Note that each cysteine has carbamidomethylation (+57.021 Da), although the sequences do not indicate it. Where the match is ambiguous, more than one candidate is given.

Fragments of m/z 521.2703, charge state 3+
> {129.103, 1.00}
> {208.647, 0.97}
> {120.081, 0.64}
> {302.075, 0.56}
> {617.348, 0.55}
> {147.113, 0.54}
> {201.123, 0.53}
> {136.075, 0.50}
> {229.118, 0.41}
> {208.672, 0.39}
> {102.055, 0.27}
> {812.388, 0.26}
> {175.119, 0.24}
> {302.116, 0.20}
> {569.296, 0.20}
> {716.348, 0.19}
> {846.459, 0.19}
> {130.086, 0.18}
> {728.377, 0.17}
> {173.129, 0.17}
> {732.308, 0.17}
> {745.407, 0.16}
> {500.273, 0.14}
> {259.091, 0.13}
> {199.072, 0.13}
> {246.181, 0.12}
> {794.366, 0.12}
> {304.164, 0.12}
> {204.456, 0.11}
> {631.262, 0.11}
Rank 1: KLEESETQEEIVK - 99%
Mass error: +0.5 ppm
Backbone bonds with an ion: 6 of 12
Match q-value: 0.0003
Assigned peaks: Imm-E (102.055); y1-H2O (129.103); y1-NH3 (130.086); y1 (147.113); y2 (246.181); b4 (500.273); b5-H2O (569.296); y5 (617.348); b6 (716.348); y6-NH3 (728.377); y6 (745.407); y7 (846.459)

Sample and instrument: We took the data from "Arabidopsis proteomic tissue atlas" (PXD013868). Biological source: Arabidopsis thaliana. Conditions of this sample: strain: Columbia-0; genotype: wild type. The protease used was trypsin. Run on Q Exactive HF, fragmented with HCD.